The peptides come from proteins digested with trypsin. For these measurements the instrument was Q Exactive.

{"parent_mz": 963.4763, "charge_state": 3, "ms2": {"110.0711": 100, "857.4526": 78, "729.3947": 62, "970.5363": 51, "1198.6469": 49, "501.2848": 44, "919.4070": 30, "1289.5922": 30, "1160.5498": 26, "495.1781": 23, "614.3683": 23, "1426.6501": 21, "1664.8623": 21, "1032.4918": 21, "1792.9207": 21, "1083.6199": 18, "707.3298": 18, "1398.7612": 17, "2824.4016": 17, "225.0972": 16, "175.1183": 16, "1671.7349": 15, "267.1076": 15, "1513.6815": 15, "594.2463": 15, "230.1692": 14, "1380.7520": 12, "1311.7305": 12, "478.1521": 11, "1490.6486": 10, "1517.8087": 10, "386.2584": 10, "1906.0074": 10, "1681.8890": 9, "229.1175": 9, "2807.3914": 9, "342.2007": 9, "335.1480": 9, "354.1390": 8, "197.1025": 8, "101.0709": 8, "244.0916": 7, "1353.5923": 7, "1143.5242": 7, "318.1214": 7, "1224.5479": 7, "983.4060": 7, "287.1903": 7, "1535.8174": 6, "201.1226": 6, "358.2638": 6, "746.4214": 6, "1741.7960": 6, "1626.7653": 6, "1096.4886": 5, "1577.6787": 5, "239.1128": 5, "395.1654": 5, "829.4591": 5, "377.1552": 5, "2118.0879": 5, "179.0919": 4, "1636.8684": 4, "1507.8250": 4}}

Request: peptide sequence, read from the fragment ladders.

Neutral precursor mass: 2887.407 Da, from m/z 963.4763 at charge 3+.

y fragments, read from the C-terminus, starting with one water and one proton (19.018):
y1 175.1183: +156.1005 = R
y2 335.1480: +160.0297 = C(+57.02)
y3 495.1781: +160.0301 = C(+57.02)
y4 594.2463: +99.0682 = V
y5 707.3298: +113.0835 = L/I
y7 983.4060: +276.0762 = possibly E + M(+15.99)
y8 1096.4886: +113.0826 = L/I
y9 1224.5479: +128.0593 = Q
y10 1353.5923: +129.0444 = E
y11 1490.6486: +137.0563 = H
y12 1577.6787: +87.0301 = S
How far from the last y ion to MH+? 1310.74 = a gap that this step does not resolve

b ladder, read from the N-terminal end, beginning with a proton (1.007):
b1 287.1903: +286.1830 = G with the terminal +229.16
b2 386.2584: +99.0681 = V
b3 501.2848: +115.0264 = D
b4 614.3683: +113.0835 = L/I
b5 729.3947: +115.0264 = D
b6 857.4526: +128.0579 = Q
b7 970.5363: +113.0837 = L/I
b8 1083.6199: +113.0836 = L/I
b9 1198.6469: +115.0270 = D
b10 1311.7305: +113.0836 = L/I
b11 1398.7612: +87.0307 = S
b12 1535.8174: +137.0562 = H
b13 1664.8623: +129.0449 = E
b14 1792.9207: +128.0584 = Q
b15 1906.0074: +113.0867 = L/I

These steps get as far as [+229.1629]-GVDLDQLLDLSHEQL(276.0762 Da)LVC[+57.0215]C[+57.0215]R, leaving the gaps open. I and L are not distinguished.

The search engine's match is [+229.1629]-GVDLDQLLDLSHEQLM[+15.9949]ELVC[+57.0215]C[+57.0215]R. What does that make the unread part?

276.0762 Da is M[+15.9949]E, whose residues add up to 276.078.
Its calculated mass is 2887.408 Da, and the precursor gives 2887.407.

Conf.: 99%
Assigned peaks:
m/z 110.0711: immonium H
m/z 857.4526: b6
m/z 729.3947: b5
m/z 970.5363: b7
m/z 1198.6469: b9
m/z 501.2848: b3
m/z 919.4070: y7-64
m/z 1289.5922: y10-64
m/z 1160.5498: y9-64
m/z 495.1781: y3
m/z 614.3683: b4
m/z 1426.6501: y11-64
m/z 1664.8623: b13
m/z 1032.4918: y8-64
m/z 1792.9207: b14
m/z 1083.6199: b8
m/z 707.3298: y5
m/z 1398.7612: b11
m/z 225.0972: int(SH)
m/z 175.1183: y1
m/z 267.1076: int(HE)
m/z 1513.6815: y12-64
m/z 594.2463: y4
m/z 230.1692: tag ion
m/z 1380.7520: b11-18
m/z 1311.7305: b10
m/z 478.1521: y3-17
m/z 1490.6486: y11
m/z 1517.8087: b12-18
m/z 386.2584: b2
m/z 1906.0074: b15
m/z 229.1175: int(DL)
m/z 342.2007: int(LLD)
m/z 335.1480: y2
m/z 354.1390: int(SHE)
m/z 197.1025: int(SH-28)
m/z 101.0709: immonium Q
m/z 244.0916: int(DQ)
m/z 1353.5923: y10
m/z 318.1214: y2-17
m/z 1224.5479: y9
m/z 983.4060: y7
m/z 287.1903: b1
m/z 1535.8174: b12
m/z 201.1226: int(LS)
m/z 358.2638: a2
m/z 1741.7960: y14-64
m/z 1626.7653: y13-64
m/z 1096.4886: y8
m/z 1577.6787: y12
m/z 239.1128: int(HE-28)
m/z 395.1654: int(HEQ)
m/z 829.4591: a6
m/z 377.1552: int(HEQ-18)
m/z 2118.0879: b17-64
m/z 1636.8684: a13
m/z 1507.8250: a12